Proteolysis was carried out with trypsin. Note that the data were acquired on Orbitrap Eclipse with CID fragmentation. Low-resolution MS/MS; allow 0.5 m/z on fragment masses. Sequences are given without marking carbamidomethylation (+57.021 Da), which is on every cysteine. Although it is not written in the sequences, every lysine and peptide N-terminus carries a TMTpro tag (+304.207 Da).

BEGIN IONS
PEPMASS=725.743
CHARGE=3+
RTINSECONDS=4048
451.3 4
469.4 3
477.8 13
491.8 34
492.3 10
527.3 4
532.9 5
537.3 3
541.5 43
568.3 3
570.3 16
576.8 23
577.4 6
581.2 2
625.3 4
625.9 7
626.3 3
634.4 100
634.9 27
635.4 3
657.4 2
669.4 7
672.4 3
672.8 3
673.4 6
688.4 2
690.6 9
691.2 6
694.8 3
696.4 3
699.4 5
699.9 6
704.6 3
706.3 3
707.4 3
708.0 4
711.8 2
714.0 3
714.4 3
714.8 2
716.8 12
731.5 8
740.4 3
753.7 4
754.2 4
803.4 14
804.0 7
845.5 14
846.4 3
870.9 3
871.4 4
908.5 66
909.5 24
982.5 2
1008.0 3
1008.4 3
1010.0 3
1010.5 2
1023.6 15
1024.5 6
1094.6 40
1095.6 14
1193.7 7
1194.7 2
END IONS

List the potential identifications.
VVLDNHVADPAAVPAAVGR
Confidence: almost certain, 99%

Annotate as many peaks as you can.
b6²⁺ = 491.8, b7²⁺ = 541.5, y6 = 570.3, b8²⁺ = 576.8, b9²⁺ = 634.4, y7 = 669.4, b4 = 731.5, y8 = 740.4, b13²⁺ = 803.4, b5 = 845.5, b5 isotope = 846.4, y10 = 908.5, y10 isotope = 909.5, b6 = 982.5, y11 = 1023.6, y11 isotope = 1024.5, y12 = 1094.6, y12 isotope = 1095.6, y13 = 1193.7, y13 isotope = 1194.7

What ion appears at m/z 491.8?
The peak at m/z 491.8 is the ion b6²⁺, which here means the first 6 residues (VVLDNH), charge 2+.

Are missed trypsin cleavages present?
Count: 0.

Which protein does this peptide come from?
histidine kinase (KY5_6620, A0A291QJA7), residues 305 to 323.

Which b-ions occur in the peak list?
b4, b5, b6, b7, b8, b9 and b13.